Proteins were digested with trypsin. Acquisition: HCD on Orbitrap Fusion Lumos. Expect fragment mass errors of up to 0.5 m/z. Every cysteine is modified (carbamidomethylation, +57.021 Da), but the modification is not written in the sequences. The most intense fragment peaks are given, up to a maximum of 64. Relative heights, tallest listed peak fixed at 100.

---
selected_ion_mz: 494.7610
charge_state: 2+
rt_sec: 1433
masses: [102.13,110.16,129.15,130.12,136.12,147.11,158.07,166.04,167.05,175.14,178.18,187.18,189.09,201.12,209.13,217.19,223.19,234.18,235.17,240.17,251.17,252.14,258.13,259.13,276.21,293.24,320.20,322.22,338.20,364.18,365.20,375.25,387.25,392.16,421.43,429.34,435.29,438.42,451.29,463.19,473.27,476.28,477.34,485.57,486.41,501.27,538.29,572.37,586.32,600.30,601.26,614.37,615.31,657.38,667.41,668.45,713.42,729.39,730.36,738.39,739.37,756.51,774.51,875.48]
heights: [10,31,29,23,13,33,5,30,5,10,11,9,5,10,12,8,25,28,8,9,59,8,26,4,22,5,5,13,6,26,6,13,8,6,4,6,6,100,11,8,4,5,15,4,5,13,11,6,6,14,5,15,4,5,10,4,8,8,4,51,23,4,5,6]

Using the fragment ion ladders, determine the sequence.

Precursor neutral mass is 987.507 Da (m/z 494.7610, charge state 2+).

The y series is read from the C-terminus and starts from water plus a proton (19.018):
y1 147.11: +128.09 = K/Q
y2 276.21: +129.10 = E
y3 375.25: +99.04 = V
y4 538.29: +163.04 = Y
y5 667.41: +129.12 = E
y6 738.39: +70.98 = A
y7 875.48: +137.09 = H
Final y -> MH+: 113.03 = L/I

The b ions, taken from the N-terminus, build up from a proton (1.007):
b2 251.17: +250.16 = possibly H + L/I, or S + Y
b3 322.22: +71.05 = A
b4 451.29: +129.07 = E
b5 614.37: +163.08 = Y
b6 713.42: +99.05 = V
Last b ion to MH+ minus water: 257.08 = possibly A + W, or C(+57.02) + P, or E + K/Q, or R + T

The assignment is LHAEYVEK, and calculation gives its mass as 987.503 Da. The ladders do not distinguish L from I or K from Q.

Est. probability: 0.99
Interpreted peaks: 110.16 [immonium H], 129.15 [y1-H2O], 136.12 [immonium Y], 147.11 [y1], 223.19 [a2], 234.18 [b2-NH3], 251.17 [b2], 258.13 [y2-H2O], 276.21 [y2], 322.22 [b3], 375.25 [y3], 438.42 [y7²⁺], 451.29 [b4], 538.29 [y4], 586.32 [a5], 614.37 [b5], 615.31 [b5 iso1], 667.41 [y5], 668.45 [y5 iso1], 713.42 [b6], 738.39 [y6], 739.37 [y6 iso1], 875.48 [y7]